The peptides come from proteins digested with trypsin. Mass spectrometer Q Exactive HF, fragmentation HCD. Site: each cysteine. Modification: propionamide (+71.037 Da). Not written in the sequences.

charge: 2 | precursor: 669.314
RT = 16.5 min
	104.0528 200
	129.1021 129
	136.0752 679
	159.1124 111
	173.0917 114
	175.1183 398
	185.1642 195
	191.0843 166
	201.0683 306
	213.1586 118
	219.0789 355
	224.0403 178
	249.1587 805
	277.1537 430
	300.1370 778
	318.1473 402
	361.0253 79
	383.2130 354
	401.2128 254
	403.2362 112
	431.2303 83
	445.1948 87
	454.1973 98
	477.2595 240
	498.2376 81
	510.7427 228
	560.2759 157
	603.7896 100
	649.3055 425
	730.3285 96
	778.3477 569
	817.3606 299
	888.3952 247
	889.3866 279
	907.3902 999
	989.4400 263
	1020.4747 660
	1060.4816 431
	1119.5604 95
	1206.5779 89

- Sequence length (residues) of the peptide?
  The peptide has 11 residues.

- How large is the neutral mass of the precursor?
  1336.613 Da, the result of (m/z minus 1.00728) times 2.

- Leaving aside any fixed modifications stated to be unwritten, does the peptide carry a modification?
  No reportable modification.

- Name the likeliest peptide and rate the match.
  MSVIEEGDCKR, probability 0.99

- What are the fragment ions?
  104.0528 [imm(M)] | 175.1183 [y1] | 185.1642 [int(VI-CO)] | 191.0843 [a2] | 201.0683 [b2-H2O] | 213.1586 [int(VI)] | 219.0789 [b2] | 300.1370 [b3-H2O] | 318.1473 [b3] | 403.2362 [a4] | 431.2303 [b4] | 445.1948 [y7-H2O++] | 454.1973 [y7++] | 477.2595 [y3] | 510.7427 [y8++] | 560.2759 [b5] | 603.7896 [y10++] | 649.3055 [y5] | 778.3477 [y6] | 889.3866 [y7-H2O] | 907.3902 [y7] | 1020.4747 [y8] | 1206.5779 [y10]
Probable second peptide in the scan: YLATASTMDHAR, 2+, precursor 668.82. Ions: 277.1537 [b2] | 383.2130 [y3] | 498.2376 [y4] | 730.3285 [y6] | 817.3606 [y7] | 888.3952 [y8] | 989.4400 [y9] | 1060.4816 [y10]